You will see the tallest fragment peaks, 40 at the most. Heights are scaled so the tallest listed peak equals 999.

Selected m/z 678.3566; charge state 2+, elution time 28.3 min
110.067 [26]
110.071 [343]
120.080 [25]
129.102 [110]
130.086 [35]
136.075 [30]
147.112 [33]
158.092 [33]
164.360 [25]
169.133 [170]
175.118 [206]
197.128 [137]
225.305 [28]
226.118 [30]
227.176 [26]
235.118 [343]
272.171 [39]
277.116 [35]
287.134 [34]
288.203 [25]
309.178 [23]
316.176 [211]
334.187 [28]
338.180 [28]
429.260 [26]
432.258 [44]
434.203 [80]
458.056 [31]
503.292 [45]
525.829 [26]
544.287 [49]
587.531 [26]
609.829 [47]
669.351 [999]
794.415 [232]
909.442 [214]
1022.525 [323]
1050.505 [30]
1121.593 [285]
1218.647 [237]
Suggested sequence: HPVIDYQAGSLR, low, 50%; HPVIDYQAGSIR, low, 50%
Fragment matches for the leading candidate:
175.12: y1+
288.20: y2+
432.26: y4+
503.29: y5+
316.18: y6++
794.42: y7+
909.44: y8+
1022.53: y9+
1121.59: y10+
1218.65: y11+
609.83: y11++
235.12: b2+
334.19: b3+
158.09: y1-NH3+
429.26: b4-H2O+
544.29: b5-H2O+
1050.51: b10-H2O+
669.35: precursor-H2O++
169.13: internal-PV-CO
197.13: internal-PV
110.07: immonium H
136.08: immonium Y

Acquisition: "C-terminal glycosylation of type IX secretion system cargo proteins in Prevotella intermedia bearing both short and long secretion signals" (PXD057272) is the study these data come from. The sample material stems from Prevotella intermedia ATCC 25611 = DSM 20706. Sample conditions: strain: ATCC 25611; medium: brain-heart infusion and tryptic soy broth with hemin, vitamin K and cysteine; time: 24 h growth. Digestion protease: trypsin. Measurements were performed with Orbitrap Fusion Lumos as the instrument.